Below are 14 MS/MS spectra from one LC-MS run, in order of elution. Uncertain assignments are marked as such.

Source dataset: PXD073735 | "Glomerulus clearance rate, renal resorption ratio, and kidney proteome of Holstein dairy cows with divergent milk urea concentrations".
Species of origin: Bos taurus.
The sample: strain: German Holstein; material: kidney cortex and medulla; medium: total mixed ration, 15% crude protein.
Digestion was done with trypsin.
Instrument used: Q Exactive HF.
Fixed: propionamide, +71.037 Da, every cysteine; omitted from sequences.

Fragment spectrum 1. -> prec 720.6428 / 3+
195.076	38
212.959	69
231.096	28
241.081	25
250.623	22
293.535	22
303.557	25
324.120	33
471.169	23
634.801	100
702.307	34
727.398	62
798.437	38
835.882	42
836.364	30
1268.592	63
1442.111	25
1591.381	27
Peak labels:
y6	727.40
y7	798.44
y11	1268.59
y11++	634.80
y15++	835.88
b2	231.10
b4-H2O	471.17
ID: ETEEGDTEPEEDAPPKEEK picked at isotope +1 - 0.90

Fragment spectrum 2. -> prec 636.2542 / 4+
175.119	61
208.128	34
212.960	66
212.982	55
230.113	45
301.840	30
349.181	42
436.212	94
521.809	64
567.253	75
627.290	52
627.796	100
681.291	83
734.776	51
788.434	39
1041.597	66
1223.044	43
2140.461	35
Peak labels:
y1	175.12
y3	349.18
y4	436.21
y5	567.25
y6	681.29
b15++	734.78
ID: GPPSHGGHM(+15.99)DDGGYSMNFNMSSSR picked at isotope +1 - 0.75 / GPPSHGGHMDDGGYSM(+15.99)NFNMSSSR picked at isotope +1 - 0.05

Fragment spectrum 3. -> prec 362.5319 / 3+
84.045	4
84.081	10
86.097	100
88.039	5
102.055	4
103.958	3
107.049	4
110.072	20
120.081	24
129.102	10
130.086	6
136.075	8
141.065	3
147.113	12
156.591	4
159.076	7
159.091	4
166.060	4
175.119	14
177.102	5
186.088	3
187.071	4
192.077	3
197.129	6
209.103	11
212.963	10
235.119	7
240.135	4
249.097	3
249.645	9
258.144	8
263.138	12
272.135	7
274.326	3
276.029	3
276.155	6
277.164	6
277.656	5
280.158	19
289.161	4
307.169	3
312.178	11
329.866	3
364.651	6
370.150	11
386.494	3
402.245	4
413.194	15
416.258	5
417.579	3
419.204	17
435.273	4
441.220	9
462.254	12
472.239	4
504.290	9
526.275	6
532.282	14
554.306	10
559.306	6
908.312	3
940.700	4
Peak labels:
y1	147.11
y2	276.16
y4	462.25
y5	559.31
y5++	280.16
b2	209.10
b4	413.19
b5	526.28
y1-H2O	129.10
y1-NH3	130.09
y2-H2O	258.14
E-H2O immonium	84.05
K-NH3 immonium	84.08
L/I immonium	86.10
E immonium	102.06
H immonium	110.07
F immonium	120.08
ID: AHFGLPSVEK picked at isotope +1 - 0.99
Source protein: AP-1 complex subunit mu-2 (AP1M2, Q3SYW1)

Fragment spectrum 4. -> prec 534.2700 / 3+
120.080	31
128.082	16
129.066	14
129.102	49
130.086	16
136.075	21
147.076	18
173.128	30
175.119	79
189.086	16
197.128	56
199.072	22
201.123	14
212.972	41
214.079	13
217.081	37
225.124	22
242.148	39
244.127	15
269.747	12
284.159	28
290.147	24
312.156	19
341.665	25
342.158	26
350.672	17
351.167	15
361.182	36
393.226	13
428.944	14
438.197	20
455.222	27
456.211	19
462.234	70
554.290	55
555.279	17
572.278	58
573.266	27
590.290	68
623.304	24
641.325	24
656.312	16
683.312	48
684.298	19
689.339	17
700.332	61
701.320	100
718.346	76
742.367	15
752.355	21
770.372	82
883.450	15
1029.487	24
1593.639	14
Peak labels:
y1	175.12
y2	290.15
y3	361.18
y4	462.23
y5	590.29
y6	718.35
y9	1029.49
b2	242.15
b7	641.33
b8	770.37
b9	883.45
y5-H2O	572.28
y5-NH3	573.27
y6-H2O	700.33
y6-NH3	701.32
y6-H2O++	350.67
y6-NH3++	351.17
b2-NH3	225.12
b3-NH3	312.16
b5-H2O	455.22
b5-NH3	456.21
b6-H2O	554.29
b6-NH3	555.28
b8-H2O	752.36
a8	742.37
internal LS-CO	173.13
internal S(-18.01)E	199.07
internal LS	201.12
internal SGV	244.13
ID: QLSSGVS(-18.01)EIQQTADR - 0.50 / QLSSGVSE(-18.01)IQQTADR - 0.40
Source protein: Heat shock protein beta-1 (HSPB1, Q3T149)

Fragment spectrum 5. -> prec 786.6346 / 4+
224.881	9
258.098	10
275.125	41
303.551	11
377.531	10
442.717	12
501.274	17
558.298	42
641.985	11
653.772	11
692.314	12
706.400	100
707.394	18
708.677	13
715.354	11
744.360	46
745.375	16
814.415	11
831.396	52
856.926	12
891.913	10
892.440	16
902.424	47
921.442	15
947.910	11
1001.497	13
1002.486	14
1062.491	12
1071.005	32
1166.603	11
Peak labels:
y5	501.27
y6	558.30
y8	744.36
y9	831.40
y10	902.42
y11	1001.50
b2	275.13
b7	814.42
b20++	1071.01
y10-H2O++	442.72
b20-NH3++	1062.49
ID: HHPLSELEKEPPESTAGTAEVASGEGPTGAR picked at isotope +2 - 0.90
Source protein: Sodium/mannose cotransporter SLC5A10 (SLC5A9, A0A3Q1M130)

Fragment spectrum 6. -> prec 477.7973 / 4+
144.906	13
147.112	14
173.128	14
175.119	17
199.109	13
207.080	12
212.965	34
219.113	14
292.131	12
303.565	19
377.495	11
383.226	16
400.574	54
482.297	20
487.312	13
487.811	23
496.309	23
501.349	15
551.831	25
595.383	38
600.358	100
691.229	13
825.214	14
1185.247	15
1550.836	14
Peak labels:
y1	175.12
y4	501.35
y9++	487.31
y10++	551.83
y11++	600.36
y11+++	400.57
b4	383.23
b5	496.31
b6	595.38
internal PATIV	482.30
y9++ isotope	487.81
ID: IPATIVLPEGTSVKVVKR picked at isotope +1 - 0.90
Source protein: L-serine deaminase (SDSL, A5PKH5)

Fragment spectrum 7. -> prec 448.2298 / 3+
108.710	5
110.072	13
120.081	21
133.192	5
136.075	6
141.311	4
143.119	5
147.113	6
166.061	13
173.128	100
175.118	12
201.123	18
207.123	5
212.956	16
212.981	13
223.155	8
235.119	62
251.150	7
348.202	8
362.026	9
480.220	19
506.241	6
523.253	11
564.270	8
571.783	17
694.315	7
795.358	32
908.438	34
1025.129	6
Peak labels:
y1	175.12
y3	480.22
y5	694.32
y6	795.36
y7	908.44
y8++	523.25
y9++	571.78
b2	201.12
a2	173.13
internal PH-CO	207.12
internal HI-CO	223.16
internal PH	235.12
internal HI	251.15
internal LPH	348.20
H immonium	110.07
ID: SLPHITDVSW(+31.99)R - 0.90
Source protein: COMM domain-containing protein 3 (COMMD3, Q3SZ76)

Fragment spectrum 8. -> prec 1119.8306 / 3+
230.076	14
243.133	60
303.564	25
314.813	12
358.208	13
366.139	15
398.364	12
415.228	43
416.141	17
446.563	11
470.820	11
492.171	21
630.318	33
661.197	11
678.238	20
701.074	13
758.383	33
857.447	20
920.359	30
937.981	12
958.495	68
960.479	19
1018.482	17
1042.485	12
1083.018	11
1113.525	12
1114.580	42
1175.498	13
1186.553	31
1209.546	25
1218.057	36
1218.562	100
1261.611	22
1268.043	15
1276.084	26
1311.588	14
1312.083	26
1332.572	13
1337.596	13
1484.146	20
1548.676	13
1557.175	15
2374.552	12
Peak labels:
y4	358.21
y5	415.23
y7	630.32
y8	758.38
y9	857.45
y10	958.50
y12	1114.58
y13	1261.61
y23++	1218.06
b2	243.13
b8	920.36
y23-NH3++	1209.55
internal DN	230.08
internal DNDA	416.14
internal FDND	492.17
y23++ isotope	1218.56
ID: IEFDNDADPSSESKEDQWM(+15.99)GVTVQSQGPGGK picked at isotope +3 - 0.80 / IEFDNDADPSSESKEDQ(+0.98)WM(+15.99)GVTVQSQGPGGK picked at isotope +2 - 0.10
Source protein: Integrin alpha-6 (ITGA6, E1BFQ6)

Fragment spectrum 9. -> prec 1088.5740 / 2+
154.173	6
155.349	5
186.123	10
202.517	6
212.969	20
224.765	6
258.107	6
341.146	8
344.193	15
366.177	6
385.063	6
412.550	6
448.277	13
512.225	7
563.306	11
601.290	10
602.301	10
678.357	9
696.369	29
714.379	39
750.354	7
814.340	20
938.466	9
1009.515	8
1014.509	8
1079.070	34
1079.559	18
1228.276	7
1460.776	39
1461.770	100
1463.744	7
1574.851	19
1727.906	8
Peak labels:
y4	448.28
y5	563.31
y14	1460.78
b2	258.11
b6	601.29
b7	714.38
b20++	1014.51
b3-H2O	341.15
b7-H2O	696.37
precursor-NH3++	1079.07
internal TGGK	344.19
y14 isotope	1461.77
ID: EQTGGKIPELLASGMVDSLTK picked at isotope +2 - 0.90
Source protein: Leukocyte elastase inhibitor (SERPINB1, Q1JPB0)

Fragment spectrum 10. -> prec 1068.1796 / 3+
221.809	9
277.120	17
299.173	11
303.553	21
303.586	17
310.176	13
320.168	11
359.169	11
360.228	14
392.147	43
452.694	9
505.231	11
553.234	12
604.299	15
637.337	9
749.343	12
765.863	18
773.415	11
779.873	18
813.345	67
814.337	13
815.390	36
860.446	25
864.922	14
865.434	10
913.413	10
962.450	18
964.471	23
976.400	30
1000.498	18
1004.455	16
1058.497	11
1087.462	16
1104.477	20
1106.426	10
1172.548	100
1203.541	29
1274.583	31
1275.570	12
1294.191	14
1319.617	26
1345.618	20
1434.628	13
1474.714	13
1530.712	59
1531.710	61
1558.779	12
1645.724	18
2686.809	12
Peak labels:
y5	553.23
y5++	277.12
y7	813.35
y8	976.40
y9	1104.48
y10	1203.54
y11	1274.58
y12	1345.62
y19++	1058.50
b2	320.17
b6	773.42
b7	860.45
b13++	779.87
b14++	815.39
b15++	864.92
b17++	964.47
y9-NH3	1087.46
internal VQA	299.17
ID: RYPGWLSPEACVQAVQAAVQYPYDM(+15.99)GSK picked at isotope +1 - 0.99
Source protein: Peroxisomal bifunctional enzyme (EHHADH, A0AAA9SND8)

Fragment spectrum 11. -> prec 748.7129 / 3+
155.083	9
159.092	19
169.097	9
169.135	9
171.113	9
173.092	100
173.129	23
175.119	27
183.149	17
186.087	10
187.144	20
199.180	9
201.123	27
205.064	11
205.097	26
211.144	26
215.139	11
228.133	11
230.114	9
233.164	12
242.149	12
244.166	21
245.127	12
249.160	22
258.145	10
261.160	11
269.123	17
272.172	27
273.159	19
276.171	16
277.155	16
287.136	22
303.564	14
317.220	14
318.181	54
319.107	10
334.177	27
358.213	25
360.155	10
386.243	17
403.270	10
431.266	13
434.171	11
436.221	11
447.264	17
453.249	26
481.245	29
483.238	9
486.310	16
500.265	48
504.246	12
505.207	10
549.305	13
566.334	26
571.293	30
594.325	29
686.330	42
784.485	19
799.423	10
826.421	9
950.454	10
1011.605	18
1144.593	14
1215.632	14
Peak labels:
y2	173.09
y3	230.11
y4	287.14
y5	434.17
y6	505.21
b2	205.10
b3	318.18
b4	481.25
b5	594.33
y2-H2O	155.08
y4-H2O	269.12
a4	453.25
a5	566.33
internal M(+15.99)GGG	319.11
internal GLY	334.18
internal PLF	358.21
internal GLYL	447.26
internal PLFK	486.31
ID: FGLYLPLFKPSASTSQAM(+15.99)GGGP picked at isotope +2 - 0.90
Source protein: Solute carrier family 25 member 13 (SLC25A13, F1MX88)

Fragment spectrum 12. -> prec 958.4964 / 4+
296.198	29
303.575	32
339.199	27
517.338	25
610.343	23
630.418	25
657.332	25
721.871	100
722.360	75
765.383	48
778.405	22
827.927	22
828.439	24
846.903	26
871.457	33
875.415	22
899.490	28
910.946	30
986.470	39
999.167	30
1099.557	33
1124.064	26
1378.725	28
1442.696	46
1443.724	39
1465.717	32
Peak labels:
y5	610.34
y7	871.46
y8	986.47
y9	1099.56
y12	1442.70
y12++	721.87
y13++	765.38
y14++	846.90
y15++	875.42
y16++	910.95
y12-CH4SO	1378.73
ID: VLVTGGAGYIGSHTVLELLEAGYSPM(+15.99)VIDNFHNAIR picked at isotope +1 - 0.85
Source protein: UDP-glucose 4-epimerase (GALE, Q3T105)

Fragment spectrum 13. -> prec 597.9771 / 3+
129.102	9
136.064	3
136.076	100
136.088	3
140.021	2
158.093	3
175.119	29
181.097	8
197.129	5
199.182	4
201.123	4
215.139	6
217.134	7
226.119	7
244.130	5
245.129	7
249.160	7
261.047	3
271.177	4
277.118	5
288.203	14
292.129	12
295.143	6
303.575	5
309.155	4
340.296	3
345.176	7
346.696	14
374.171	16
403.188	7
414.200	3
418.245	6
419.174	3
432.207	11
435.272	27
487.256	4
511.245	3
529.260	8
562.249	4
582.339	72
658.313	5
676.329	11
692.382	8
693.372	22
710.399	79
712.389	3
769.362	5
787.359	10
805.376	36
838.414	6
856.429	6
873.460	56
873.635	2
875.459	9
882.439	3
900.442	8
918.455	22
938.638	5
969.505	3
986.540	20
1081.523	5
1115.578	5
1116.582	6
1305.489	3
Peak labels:
y1	175.12
y2	288.20
y3	435.27
y4	582.34
y5	710.40
y6	873.46
y7	986.54
y8	1115.58
b2	244.13
b3	345.18
b4	432.21
b5	529.26
b6	676.33
b7	805.38
b7++	403.19
b8	918.46
b9	1081.52
y1-NH3	158.09
y2-NH3	271.18
y3-NH3	418.25
y5-NH3	693.37
y6-NH3	856.43
y7-NH3	969.51
b2-H2O	226.12
b4-H2O	414.20
b5-H2O	511.25
b6-H2O	658.31
b7-H2O	787.36
b8-H2O	900.44
internal PF-CO	217.13
internal PF	245.13
internal FE	277.12
internal YQ	292.13
internal FF	295.14
internal PFE	374.17
internal PFEL	487.26
Y immonium	136.08
y8 isotope	1116.58
ID: DKTSPFELYQFFLR picked at isotope +1 - 0.99
Source protein: Tyrosine--tRNA ligase (YARS2, F6RX18)

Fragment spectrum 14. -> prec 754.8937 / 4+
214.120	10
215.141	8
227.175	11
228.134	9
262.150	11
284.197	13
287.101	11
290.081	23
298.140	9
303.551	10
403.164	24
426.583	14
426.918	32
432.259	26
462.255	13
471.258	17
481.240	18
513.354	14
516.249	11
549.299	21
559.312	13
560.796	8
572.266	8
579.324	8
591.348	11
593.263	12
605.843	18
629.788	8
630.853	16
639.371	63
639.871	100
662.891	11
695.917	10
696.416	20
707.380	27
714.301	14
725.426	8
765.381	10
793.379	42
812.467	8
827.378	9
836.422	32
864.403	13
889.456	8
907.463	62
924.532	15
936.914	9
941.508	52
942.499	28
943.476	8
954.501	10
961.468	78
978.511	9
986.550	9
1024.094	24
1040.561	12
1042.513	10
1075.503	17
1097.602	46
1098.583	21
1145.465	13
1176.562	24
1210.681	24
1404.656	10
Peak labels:
y5	593.26
y7	793.38
y8	864.40
y9	961.47
y9++	481.24
y10	1075.50
y11	1176.56
y13	1404.66
b7	725.43
b8	812.47
b9	941.51
b9++	471.26
b10	1040.56
b11	1097.60
b11++	549.30
b12	1210.68
b12++	605.84
b9-H2O++	462.26
internal GII	284.20
internal ICD	403.16
internal IICD	516.25
ID: LGRPTLSSEVGIIICDITNPASLDEMAK picked at isotope +2 - 0.90
Source protein: Saccharopine dehydrogenase-like oxidoreductase (SCCPDH, Q3T067)